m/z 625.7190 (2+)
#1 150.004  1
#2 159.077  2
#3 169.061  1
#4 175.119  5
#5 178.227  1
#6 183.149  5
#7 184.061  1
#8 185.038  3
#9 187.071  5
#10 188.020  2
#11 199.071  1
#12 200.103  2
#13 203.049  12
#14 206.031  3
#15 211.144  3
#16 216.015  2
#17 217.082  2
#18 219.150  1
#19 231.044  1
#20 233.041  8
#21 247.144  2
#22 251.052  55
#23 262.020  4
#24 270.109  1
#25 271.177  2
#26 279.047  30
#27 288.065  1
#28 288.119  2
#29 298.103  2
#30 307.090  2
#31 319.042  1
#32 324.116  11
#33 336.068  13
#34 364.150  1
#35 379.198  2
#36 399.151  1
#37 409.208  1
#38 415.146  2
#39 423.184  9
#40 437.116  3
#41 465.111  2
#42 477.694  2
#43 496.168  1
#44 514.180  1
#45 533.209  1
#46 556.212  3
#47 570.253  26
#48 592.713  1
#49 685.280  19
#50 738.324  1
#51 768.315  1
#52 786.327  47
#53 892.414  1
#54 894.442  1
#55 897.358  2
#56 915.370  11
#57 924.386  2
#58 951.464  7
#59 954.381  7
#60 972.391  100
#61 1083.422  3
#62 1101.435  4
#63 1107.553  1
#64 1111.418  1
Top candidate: C[Methylthio]EGETDFVC[Methylthio]R
Certainty: 99%
Alternatives: none in contention
Modifications: methylthio (MMTS) blocking on C1 and methylthio (MMTS) blocking on C9
Precursor error: -0.1 ppm
Share of listed intensity explained: 82%
Taxon: Mus musculus
Neutral mass: 1249.423 Da
Peak identities:
- 972.39: y8
- 251.05: a2
- 786.33: y6
- 279.05: b2
- 570.25: y4
- 685.28: y5
- 336.07: b3
- 324.12: y2
- 915.37: y7
- 423.18: y3
- 954.38: y8-H2O
- 187.07: internal EG
- 175.12: y1
- 1101.44: y9
- 437.12: a4
- 1083.42: y9-H2O
- 465.11: b4
- 307.09: y2-NH3
- 288.12: internal GET
- 477.69: y8-H2O++
- 247.14: internal FV
- 897.36: y7-H2O
- 159.08: internal EG-CO
- 217.08: internal TD
- 364.15: internal TDF
- 270.11: internal GET-H2O
- 199.07: internal TD-H2O
- 169.06: internal EG-H2O
- 768.32: y6-H2O
- 219.15: internal FV-CO

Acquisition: Origin (species): Mus musculus. The sample: strain: TSGFP trophoblast stem cell line; material: trophoblast stem cells; genotype: Tbl1x-3xFlag overexpression; treatment: PD0325901; dose: 3 µM; extract: anti-FLAG co-immunoprecipitation of nuclear extract, on-bead digest; method: Orbitrap Fusion Lumos. Proteins were subjected to digestion with trypsin. The spectra were recorded with HCD fragmentation.